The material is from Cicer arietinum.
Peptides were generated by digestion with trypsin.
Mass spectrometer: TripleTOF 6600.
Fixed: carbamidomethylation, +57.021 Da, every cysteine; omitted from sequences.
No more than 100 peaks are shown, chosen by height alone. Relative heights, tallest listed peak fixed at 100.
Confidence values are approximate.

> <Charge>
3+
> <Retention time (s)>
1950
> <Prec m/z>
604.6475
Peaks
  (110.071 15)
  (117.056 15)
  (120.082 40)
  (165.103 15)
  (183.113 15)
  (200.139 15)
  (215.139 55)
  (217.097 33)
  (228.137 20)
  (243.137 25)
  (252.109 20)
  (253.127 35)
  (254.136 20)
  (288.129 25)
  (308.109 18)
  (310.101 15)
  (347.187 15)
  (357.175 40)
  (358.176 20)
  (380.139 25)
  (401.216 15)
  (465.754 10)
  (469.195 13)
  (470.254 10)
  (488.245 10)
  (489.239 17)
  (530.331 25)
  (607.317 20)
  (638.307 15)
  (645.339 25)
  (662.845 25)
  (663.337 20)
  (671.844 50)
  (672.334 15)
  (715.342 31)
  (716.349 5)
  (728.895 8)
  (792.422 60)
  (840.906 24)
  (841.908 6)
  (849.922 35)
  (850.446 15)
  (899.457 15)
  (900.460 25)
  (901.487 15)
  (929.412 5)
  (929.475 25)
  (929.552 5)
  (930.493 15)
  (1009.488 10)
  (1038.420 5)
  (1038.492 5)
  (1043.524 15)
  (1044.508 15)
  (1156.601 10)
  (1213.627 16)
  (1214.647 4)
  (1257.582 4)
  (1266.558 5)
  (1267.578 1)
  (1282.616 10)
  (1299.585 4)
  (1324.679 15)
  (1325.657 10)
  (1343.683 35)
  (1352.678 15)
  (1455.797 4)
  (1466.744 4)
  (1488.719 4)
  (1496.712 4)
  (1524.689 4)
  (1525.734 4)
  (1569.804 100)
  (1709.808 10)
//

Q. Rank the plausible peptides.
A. IENIEGLNHFDEILR, high, 99%

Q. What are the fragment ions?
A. immonium H 110.07; immonium F 120.08; a2 215.14; b2 243.14; internal-NH 252.11; b3 357.18; b3 M+1 358.18; b4 470.25; y4 530.33; y10 2+ 607.32; b6-H2O 638.31; y11-H2O 2+ 662.85; y11-NH3 2+ 663.34; y11 2+ 671.84; y6 792.42; y14-H2O 2+ 840.91; y14 2+ 849.92; y7 929.48; y8 1043.52; y9 1156.60; y10 1213.63; b11 1282.62; y11-H2O 1324.68; y11-NH3 1325.66; y13 1569.80

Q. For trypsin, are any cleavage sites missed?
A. No missed sites.